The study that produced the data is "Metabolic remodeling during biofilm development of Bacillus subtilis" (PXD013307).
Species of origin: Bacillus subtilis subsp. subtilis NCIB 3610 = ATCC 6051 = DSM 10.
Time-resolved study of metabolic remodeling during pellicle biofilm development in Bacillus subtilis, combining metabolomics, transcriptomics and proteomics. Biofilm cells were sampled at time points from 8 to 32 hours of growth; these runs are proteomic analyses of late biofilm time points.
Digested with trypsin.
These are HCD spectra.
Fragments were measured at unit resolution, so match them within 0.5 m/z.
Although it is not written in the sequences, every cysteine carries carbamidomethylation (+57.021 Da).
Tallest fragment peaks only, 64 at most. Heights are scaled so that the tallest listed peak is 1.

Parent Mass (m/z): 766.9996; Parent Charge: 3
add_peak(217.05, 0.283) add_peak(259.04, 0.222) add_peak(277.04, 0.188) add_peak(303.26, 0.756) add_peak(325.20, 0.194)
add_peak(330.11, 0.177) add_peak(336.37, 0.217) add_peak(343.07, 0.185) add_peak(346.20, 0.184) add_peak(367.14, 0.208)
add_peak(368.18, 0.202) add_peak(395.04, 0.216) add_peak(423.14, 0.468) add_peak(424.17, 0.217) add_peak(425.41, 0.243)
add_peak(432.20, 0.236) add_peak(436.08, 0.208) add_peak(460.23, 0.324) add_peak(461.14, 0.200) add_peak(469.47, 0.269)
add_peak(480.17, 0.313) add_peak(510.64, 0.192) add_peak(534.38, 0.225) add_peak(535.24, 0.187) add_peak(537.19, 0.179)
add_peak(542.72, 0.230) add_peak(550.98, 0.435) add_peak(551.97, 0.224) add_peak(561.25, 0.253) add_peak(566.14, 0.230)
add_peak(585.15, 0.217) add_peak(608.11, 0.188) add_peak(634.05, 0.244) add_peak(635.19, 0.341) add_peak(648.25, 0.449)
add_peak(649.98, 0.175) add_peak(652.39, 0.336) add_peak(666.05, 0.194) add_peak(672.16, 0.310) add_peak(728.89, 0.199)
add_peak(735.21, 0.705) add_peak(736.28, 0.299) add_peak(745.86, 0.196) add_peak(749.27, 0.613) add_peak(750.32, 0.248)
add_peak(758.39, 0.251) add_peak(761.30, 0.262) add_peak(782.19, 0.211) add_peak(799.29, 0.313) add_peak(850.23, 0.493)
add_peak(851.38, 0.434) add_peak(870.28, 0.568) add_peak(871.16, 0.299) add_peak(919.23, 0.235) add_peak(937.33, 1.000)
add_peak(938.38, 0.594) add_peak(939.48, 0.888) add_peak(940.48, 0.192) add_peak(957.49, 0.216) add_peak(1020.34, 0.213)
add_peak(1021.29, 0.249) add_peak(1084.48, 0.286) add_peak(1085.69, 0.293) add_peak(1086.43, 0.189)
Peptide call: DGIHGATFASEEM[+15.9949]SDSSEEKR (confident, 99%)
Chemical formula: C92H143N27O40S
Calculated mass: 2297.9706 Da
Share of listed intensity explained: 47%
Cleavages seen: 16 of 20
Protein match: Phosphoribosylformylglycinamidine synthase subunit PurL (purL, P12042)
Protein positions: 221-241
Species: Bacillus subtilis
Order not shown by the fragments: G2-H4, A9-S10, K20-R21
Peak assignments: 303.26 (y2); 432.20 (y3); 561.25 (y4); 648.25 (y5); 735.21 (y6); 850.23 (y7); 937.33 (y8); 1084.48 (y9); 542.72 (y9^2+); 728.89 (y20^3+); 423.14 (b4); 480.17 (b5); 550.98 (b6); 652.39 (b7); 799.29 (b8); 957.49 (b10); 1086.43 (b11); 608.11 (b12^2+); 672.16 (y11^2+ or y18^3+); 870.28 (b9 or b17^2+); 761.30 (p-H2O^3+); 736.28 (y6 13C); 938.38 (y8 13C)